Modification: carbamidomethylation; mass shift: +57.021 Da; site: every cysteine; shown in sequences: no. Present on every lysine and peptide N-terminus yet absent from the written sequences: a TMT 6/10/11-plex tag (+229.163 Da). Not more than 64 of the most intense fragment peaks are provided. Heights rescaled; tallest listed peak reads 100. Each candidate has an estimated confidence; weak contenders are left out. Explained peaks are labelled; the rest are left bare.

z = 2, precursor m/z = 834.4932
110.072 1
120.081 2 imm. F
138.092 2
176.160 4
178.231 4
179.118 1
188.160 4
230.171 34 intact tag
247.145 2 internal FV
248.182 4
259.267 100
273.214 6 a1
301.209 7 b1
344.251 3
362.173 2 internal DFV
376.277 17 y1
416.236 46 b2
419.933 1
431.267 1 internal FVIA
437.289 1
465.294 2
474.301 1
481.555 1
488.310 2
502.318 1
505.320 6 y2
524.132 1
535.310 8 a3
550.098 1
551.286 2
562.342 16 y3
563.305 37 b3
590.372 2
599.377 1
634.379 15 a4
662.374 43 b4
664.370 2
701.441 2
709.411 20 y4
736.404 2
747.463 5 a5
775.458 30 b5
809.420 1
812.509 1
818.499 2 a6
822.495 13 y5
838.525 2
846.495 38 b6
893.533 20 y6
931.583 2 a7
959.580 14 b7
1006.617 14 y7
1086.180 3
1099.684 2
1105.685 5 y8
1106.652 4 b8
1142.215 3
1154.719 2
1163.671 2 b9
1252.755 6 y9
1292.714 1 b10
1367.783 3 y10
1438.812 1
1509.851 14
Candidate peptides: {"ADFVIALFGEK": 0.99}
Modified residues: only the fixed ones
Theoretical neutral mass: 1666.9700 Da
Error: +1.1 ppm
Share of listed intensity explained: 70%
Cleavages seen: 10 of 10
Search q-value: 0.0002
Protein: Uncharacterized protein YtoQ (ytoQ, O34305)
Organism: Bacillus subtilis
Observed mass: 1666.972 Da
Order not shown by the fragments: none

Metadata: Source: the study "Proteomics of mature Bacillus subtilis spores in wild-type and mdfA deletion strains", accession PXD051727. The sample was obtained from Bacillus subtilis PY79. Recorded for this sample: strain: PY79; material: mature spores; extract: high pH reversed-phase peptide fraction; fraction: 7. Protease for the digest: trypsin. Instrument = Orbitrap Fusion.